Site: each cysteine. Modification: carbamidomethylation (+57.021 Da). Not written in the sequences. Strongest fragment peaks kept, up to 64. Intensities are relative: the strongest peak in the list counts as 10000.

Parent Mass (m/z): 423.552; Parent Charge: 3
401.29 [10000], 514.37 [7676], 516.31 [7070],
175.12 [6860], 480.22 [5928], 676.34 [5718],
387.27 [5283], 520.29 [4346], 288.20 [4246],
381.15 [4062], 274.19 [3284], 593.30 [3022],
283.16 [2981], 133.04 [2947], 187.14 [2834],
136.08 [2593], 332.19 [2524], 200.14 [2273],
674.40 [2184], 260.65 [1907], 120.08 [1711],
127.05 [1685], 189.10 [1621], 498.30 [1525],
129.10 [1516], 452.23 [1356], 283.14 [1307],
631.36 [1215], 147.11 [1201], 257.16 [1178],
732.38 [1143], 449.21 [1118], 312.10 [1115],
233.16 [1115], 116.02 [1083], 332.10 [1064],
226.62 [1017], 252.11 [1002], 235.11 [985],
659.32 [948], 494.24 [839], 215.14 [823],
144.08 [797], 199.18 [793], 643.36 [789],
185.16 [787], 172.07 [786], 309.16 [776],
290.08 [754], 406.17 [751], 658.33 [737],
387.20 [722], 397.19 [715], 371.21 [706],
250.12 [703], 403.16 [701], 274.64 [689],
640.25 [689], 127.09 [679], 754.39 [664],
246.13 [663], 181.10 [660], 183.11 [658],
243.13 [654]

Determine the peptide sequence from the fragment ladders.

The 3+ precursor ion, m/z 423.552, has neutral mass 1267.634 Da.

y ions in order from the C-terminus, measured from water plus a proton (19.018):
y1 175.12: +156.10 = R
y2 274.19: +99.07 = V
y3 387.27: +113.08 = L/I
y4 516.31: +129.04 = E
y5 676.34: +160.03 = C(+57.02)
Going from the last y ion to the whole peptide (MH+): 592.30 = a stretch of undetermined residues

b series from the N-terminal end, starting value H+ (1.007):
b(n) 252.11: +251.10 = a gap, perhaps H + N
b(n) 381.15: +129.04 = E
b(n) 480.22: +99.07 = V
b(n) 593.30: +113.08 = L/I

Sequence with mass gaps: <251.10>EVLCELVR. Mass does not tell L from I, so L stands for either.

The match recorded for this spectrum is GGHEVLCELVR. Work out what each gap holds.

GGH weighs 251.102, for the gap of 251.10.
Whole peptide: calculated 1267.634 Da, measured 1267.634.

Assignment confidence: 0.99
Fragment ions: 133.04: imm. C(cam) | 175.12: y1+ | 252.11: b3+ | 257.16: y2-NH3+ | 274.19: y2+ | 381.15: b4+ | 387.27: y3+ | 403.16: int LCE | 452.23: a5+ | 480.22: b5+ | 498.30: y4-H2O+ | 516.31: y4+ | 593.30: b6+ | 658.33: y5-H2O+ | 659.32: y5-NH3+ | 676.34: y5+